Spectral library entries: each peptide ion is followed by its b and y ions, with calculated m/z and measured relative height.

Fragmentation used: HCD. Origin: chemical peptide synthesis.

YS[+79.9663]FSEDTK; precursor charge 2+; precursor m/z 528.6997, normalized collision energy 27
147.113	100	y1
248.160	999	y2
331.069	170	b2
363.187	130	y3
363.669	20	y6 2+
492.230	110	y4
579.262	559	y5
726.330	480	y6
809.239	10	b6
893.329	240	y7

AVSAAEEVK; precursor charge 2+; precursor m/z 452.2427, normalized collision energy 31
147.113	130	y1
171.113	420	b2
246.181	210	y2
258.145	70	b3
375.224	160	y3
504.266	100	y4
575.304	320	y5
646.341	140	y6
733.373	999	y7
832.441	20	y8

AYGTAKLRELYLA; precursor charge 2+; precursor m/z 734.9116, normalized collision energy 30
203.139	370	y2
235.108	999	b2
292.129	719	b3
366.202	70	y3
393.177	190	b4
431.251	40	b8 2+
464.214	90	b5
495.772	120	b9 2+
503.308	80	y8 2+
538.827	120	y9 2+
552.314	310	b10 2+
589.351	100	y10 2+
592.309	60	b6
617.861	539	y11 2+
633.846	789	b11 2+
690.388	679	b12 2+
699.393	420	y12 2+
705.393	70	b7
764.430	200	y6
861.494	70	b8
877.514	390	y7
990.537	80	b9
1005.609	340	y8
1076.646	350	y9
1103.621	190	b10
1177.694	130	y10
1234.715	729	y11
1266.684	300	b11

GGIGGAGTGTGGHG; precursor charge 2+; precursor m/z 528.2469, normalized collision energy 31
115.050	20	b2
213.098	120	y2
228.134	200	b3
270.120	60	y3
285.156	180	b4
327.141	140	y4
342.177	50	b5
357.662	20	y9 2+
386.173	10	y10 2+
413.214	100	b6
414.683	90	y11 2+
428.189	80	y5
470.236	10	b7
471.225	110	y12 2+
485.210	320	y6
490.731	30	b13 2+
499.736	20	y13 2+
586.258	190	y7
643.279	729	y8
714.317	240	y9
771.338	440	y10
828.359	999	y11

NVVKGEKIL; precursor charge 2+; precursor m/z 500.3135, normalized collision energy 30
132.102	609	y1
214.119	999	b2
245.186	330	y2
313.187	420	b3
373.281	120	y3
393.758	240	y7 2+
434.766	629	b8 2+
559.345	320	y5
627.346	210	b6
687.440	500	y6
755.441	569	b7
786.508	769	y7

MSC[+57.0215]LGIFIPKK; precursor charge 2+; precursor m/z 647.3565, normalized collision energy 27
147.113	80	y1
219.080	120	b2
275.208	60	y2
372.261	999	y3
379.110	290	b3
485.345	130	y4
492.194	80	b4
538.320	320	y9 2+
549.216	70	b5
581.836	280	y10 2+
632.413	300	y5
662.300	80	b6
745.497	120	y6
802.519	789	y7
809.368	130	b7
915.603	300	y8
922.453	90	b8
1075.633	160	y9
1162.665	150	y10

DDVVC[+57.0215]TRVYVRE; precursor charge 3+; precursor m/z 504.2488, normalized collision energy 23
148.060	170	y1
231.061	170	b2
330.130	110	b3
429.198	20	b4
461.759	50	y7 2+
541.774	430	y8 2+
566.293	20	y4
591.308	999	y9 2+
640.843	569	y10 2+
665.362	10	y5
682.343	250	b11 2+
698.356	50	y11 2+

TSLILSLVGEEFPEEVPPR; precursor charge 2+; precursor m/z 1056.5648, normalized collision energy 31
175.119	120	y1
189.087	20	b2
272.172	30	y2
302.171	250	b3
369.224	999	y3
415.255	280	b4
468.293	160	y4
528.339	80	b5
615.371	100	b6
728.455	70	b7
823.431	490	y7
827.524	70	b8
884.545	20	b9
970.499	300	y8
1099.542	170	y9
1228.584	170	y10
1285.606	799	y11
1384.674	390	y12
1497.758	100	y13
1584.790	120	y14

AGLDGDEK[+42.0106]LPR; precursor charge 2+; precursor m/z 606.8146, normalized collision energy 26
129.066	50	b2
175.119	50	y1
242.150	220	b3
272.172	739	y2
357.177	290	b4
385.256	250	y3
400.219	10	y6 2+
414.198	30	b5
428.730	20	y7 2+
486.243	120	y8 2+
529.225	70	b6
542.785	300	y9 2+
555.361	240	y4
571.296	120	y10 2+
658.268	30	b7
684.404	290	y5
799.431	210	y6
828.373	70	b8
856.452	759	y7
941.457	100	b9
971.479	999	y8
1084.563	40	y9
1141.585	20	y10

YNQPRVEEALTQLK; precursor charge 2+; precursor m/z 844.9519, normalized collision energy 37
147.113	589	y1
260.197	500	y2
278.114	280	b2
388.255	110	y3
406.172	110	b3
444.222	40	b7 2+
489.303	200	y4
508.743	150	b8 2+
544.262	230	b9 2+
600.804	30	b10 2+
602.387	50	y5
651.328	120	b11 2+
659.326	80	b5
673.424	40	y6
758.394	40	b6
763.420	30	y13 2+
802.467	30	y7
887.437	240	b7
931.509	30	y8
1016.480	599	b8
1030.578	80	y9
1087.517	999	b9
1200.601	519	b10
1301.648	410	b11
1429.707	370	b12
1542.791	50	b13

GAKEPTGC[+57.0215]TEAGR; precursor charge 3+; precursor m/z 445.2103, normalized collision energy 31
129.066	120	b2
152.092	10	y3 2+
175.119	100	y1
216.614	10	y4 2+
232.140	170	y2
257.161	80	b3
267.138	60	y5 2+
303.178	669	y3
347.153	70	y6 2+
386.203	290	b4
401.182	40	b8 2+
432.220	669	y4
474.714	120	y9 2+
483.256	50	b5
533.268	999	y5
603.283	100	y11 2+
641.325	270	b7
693.298	170	y6
750.320	230	y7
801.356	50	b8
851.368	40	y8
948.420	60	y9

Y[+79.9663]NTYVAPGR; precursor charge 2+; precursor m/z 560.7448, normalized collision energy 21
175.119	10	y1
232.140	20	y2
329.193	649	y3
358.080	470	b2
382.208	20	y7 2+
400.230	999	y4
439.230	10	y8 2+
459.128	240	b3
499.299	470	y5
622.191	120	b4
662.362	370	y6
721.259	250	b5
763.410	300	y7
792.296	160	b6